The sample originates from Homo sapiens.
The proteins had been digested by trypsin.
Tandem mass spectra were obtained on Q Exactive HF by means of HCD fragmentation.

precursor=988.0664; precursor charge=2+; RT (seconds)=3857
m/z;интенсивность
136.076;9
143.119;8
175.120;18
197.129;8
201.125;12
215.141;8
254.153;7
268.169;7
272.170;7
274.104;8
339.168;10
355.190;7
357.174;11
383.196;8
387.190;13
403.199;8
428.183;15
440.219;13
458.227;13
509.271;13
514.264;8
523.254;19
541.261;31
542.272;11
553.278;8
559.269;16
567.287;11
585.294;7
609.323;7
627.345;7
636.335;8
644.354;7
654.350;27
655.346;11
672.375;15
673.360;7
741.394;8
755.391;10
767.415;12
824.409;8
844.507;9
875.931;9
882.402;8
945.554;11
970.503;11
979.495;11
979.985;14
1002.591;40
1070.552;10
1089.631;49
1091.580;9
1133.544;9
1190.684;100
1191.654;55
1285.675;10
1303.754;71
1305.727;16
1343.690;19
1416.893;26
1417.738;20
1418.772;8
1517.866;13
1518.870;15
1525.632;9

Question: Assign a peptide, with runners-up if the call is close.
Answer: {"LSADATLLTSGTTATVALLR": "99%"}

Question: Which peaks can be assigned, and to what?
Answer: y12 at 1190.684; y13 at 1303.754; y11 at 1089.631; y10 at 1002.591; b6-H2O at 541.261; b7-H2O at 654.350; y1 at 175.120; b6 at 559.269; y15 13C at 1518.870; y15 at 1517.866; b4 at 387.190; b5-H2O at 440.219; b5 at 458.227; b8-H2O at 767.415; b2 at 201.125; y9 at 945.554; b14-H2O at 1285.675; int TL-H2O at 197.129; int SAD at 274.104; int TL at 215.141; b3-H2O at 254.153

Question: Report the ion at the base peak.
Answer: Ion y12 is the peak at m/z 1190.684: the last 12 residues (TSGTTATVALLR), charge 1+.